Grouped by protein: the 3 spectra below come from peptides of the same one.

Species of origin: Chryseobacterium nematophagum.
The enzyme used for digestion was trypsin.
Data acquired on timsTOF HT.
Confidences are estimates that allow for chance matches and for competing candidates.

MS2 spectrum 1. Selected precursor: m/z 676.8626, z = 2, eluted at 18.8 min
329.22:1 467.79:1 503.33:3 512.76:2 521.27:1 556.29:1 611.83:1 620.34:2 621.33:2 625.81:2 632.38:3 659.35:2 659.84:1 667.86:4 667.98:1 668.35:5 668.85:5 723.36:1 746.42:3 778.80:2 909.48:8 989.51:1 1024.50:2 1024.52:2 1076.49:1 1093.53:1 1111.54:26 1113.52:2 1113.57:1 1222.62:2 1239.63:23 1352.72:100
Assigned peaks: 503.33 y4, 632.38 y5 +E, 746.42 y6 +N, 909.48 y7 +Y, 1024.50 y8 +D, 512.76 y8++, 1111.54 y9 +S, 1239.63 y10 +K, 329.22 b3 +LKS, 1093.53 y9-H2O, 1222.62 y10-NH3, 667.86 precursor-H2O++, 668.35 precursor-NH3++, 1352.72 precursor
Proposed sequence: LKSDYNESLKR
Certainty: 99%
Also possible: n/a

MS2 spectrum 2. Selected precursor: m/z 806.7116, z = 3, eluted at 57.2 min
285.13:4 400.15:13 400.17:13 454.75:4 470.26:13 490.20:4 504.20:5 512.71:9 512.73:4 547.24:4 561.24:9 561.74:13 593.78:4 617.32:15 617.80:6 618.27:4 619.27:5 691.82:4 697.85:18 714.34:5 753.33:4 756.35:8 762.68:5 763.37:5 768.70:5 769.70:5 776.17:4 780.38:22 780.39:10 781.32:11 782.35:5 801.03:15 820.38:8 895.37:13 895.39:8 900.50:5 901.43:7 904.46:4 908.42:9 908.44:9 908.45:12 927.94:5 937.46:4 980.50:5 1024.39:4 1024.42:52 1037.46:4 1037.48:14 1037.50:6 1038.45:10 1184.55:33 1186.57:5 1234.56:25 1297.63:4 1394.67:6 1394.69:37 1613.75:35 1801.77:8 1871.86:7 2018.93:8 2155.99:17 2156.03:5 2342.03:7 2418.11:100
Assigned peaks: 470.26 y3 +WHK, 617.32 y4 +F, 780.39 y5 +Y, 908.44 y6 +Q, 1037.48 y7 +E, 1184.55 y8 +F, 1297.63 y9 +L, 1394.69 y10 +P, 697.85 y10++, 1871.86 y14, 2018.93 y15 +F, 2155.99 y16 +H, 400.17 b3 +DFH, 547.24 b4 +F, 618.27 b5 +A, 781.32 b6 +Y, 895.37 b7 +N, 1024.42 b8 +E, 512.71 b8++, 561.24 b9++ +P, 1234.56 b10 +L, 1801.77 b14, 927.94 y14-NH3++, 504.20 b8-NH3++, 753.33 a6, 801.03 precursor-NH3+++, 2418.11 precursor, 285.13 FH internal, 561.74 b9++ M+1
Proposed sequence: DFHFAYNEPLFEQYFWHK
Certainty: 99%
Also possible: n/a

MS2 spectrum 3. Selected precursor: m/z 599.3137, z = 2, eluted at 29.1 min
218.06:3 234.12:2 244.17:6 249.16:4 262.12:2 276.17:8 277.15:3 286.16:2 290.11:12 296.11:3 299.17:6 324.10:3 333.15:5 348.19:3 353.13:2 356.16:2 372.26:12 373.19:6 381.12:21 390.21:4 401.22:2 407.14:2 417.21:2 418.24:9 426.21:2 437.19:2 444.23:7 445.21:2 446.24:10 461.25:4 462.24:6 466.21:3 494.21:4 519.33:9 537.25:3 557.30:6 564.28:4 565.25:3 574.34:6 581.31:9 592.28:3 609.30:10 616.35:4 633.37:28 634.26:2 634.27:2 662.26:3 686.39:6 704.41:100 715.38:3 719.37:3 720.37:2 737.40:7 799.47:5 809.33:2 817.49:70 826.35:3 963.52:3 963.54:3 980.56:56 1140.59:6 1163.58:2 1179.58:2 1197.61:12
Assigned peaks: 244.17 y2 +PK, 372.26 y3 +K, 519.33 y4 +F, 633.37 y5 +N, 704.41 y6 +A, 817.49 y7 +L, 980.56 y8 +Y, 1140.59 y9 +C[Carbamidomethyl], 218.06 b2 +GC[Carbamidomethyl], 381.12 b3 +Y, 494.21 b4 +L, 565.25 b5 +A, 826.35 b7 +NF, 616.35 y5-NH3, 963.52 y8-NH3, 662.26 b6-NH3, 809.33 b7-NH3, 353.13 a3, 466.21 a4, 537.25 a5, 1197.61 precursor, 234.12 NF-CO internal, 249.16 YL-CO internal, 262.12 NF internal, 276.17 FK internal, 277.15 YL internal, 296.11 C[Carbamidomethyl]Y-CO internal, 299.17 LAN internal, 324.10 C[Carbamidomethyl]Y internal, 333.15 ANF internal, 348.19 YLA internal, 390.21 NFK internal, 437.19 C[Carbamidomethyl]YL internal, 446.24 LANF internal, 461.25 ANFK internal, 462.24 YLAN internal
Proposed sequence: GC[Carbamidomethyl]YLANFKPK
Certainty: 99%
Also possible: n/a

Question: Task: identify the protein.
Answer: Gliding motility lipoprotein GldK (gldK, A0A3M7L8S6).

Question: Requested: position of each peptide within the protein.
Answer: DFHFAYNEPLFEQYFWHK (251-268), LKSDYNESLKR (293-303), GCYLANFKPK (344-353).

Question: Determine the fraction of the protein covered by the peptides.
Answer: Coverage 8% (39/471 residues).